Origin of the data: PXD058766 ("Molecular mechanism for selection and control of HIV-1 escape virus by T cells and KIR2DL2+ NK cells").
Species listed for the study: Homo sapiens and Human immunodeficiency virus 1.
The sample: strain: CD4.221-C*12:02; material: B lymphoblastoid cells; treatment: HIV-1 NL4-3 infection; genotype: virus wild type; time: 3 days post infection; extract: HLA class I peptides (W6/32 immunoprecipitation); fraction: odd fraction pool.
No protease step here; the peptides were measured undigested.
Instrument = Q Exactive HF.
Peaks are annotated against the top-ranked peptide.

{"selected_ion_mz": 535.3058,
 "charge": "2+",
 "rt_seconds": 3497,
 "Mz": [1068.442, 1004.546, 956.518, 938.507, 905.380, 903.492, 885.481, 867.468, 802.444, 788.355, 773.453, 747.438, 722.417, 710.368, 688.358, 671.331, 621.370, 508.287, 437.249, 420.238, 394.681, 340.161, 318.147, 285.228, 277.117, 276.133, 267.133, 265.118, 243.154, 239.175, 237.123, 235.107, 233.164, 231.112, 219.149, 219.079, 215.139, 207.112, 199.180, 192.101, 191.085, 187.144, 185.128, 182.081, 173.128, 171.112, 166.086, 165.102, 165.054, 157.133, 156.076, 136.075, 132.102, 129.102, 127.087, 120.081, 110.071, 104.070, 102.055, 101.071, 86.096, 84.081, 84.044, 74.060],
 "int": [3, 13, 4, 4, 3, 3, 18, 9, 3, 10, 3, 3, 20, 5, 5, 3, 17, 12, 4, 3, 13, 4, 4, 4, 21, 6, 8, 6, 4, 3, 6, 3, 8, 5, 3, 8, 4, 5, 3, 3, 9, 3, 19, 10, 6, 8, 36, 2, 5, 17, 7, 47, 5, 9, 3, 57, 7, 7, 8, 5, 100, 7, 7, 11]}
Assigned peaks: 182.08 y1+, 437.25 y3+, 508.29 y4+, 621.37 y5+, 722.42 y6+, 885.48 y7+, 956.52 y8+, 185.13 b2+, 867.47 y7-H2O+, 938.51 y8-H2O+, 157.13 a2+, 187.14 TL-CO internal, 207.11 AY-CO internal, 215.14 TL internal, 235.11 AY internal, 237.12 YT-CO internal, 265.12 YT internal, 74.06 T immonium, 86.10 L/I immonium, 136.08 Y immonium
Rank 1: LAYTLARVY (almost certain, 99%)
PTMs: none
Monoisotopic mass: 1068.5968 Da
Precursor mass error: +0.2 ppm
Matched intensity: 48%
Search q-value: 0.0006
Organism: Homo sapiens